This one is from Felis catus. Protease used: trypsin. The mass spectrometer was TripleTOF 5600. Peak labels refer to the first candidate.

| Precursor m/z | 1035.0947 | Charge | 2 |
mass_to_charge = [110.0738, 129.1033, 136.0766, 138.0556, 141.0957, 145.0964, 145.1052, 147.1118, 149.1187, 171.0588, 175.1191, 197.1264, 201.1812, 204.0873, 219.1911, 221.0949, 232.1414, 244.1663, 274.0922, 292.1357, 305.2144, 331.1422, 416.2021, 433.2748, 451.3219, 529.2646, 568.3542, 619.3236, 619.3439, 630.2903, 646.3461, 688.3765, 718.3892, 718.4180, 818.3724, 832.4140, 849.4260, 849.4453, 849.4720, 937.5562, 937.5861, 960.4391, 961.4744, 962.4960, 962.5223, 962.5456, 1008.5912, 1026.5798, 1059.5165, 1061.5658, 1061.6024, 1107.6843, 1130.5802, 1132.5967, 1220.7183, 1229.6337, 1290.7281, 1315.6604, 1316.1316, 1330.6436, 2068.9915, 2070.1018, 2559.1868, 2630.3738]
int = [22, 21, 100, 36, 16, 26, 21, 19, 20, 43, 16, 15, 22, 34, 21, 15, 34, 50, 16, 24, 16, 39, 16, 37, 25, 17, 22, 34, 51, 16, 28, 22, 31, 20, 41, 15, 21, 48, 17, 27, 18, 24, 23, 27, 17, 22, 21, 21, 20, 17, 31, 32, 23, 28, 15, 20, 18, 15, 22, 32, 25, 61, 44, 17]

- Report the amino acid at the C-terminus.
  K (lysine).

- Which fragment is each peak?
  - b3, 619.3439
- b5, 849.4453
- b1, 433.2748
- y8, 1107.6843
- b7, 1061.6024
- y6, 937.5562
- y1, 451.3219
- precursor-NH3 2+, 1026.5798
- y7, 1008.5912
- b4, 718.4180
- b10, 1290.7281
- b6, 962.5223
- intact tag, 305.2144
- b5-NH3, 832.4140

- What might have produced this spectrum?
  [iTRAQ8plex]-QADVMIVAGTLTNK[iTRAQ8plex]
ID confidence: confident

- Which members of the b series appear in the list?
  b1, b3, b4, b5, b6, b7 and b10.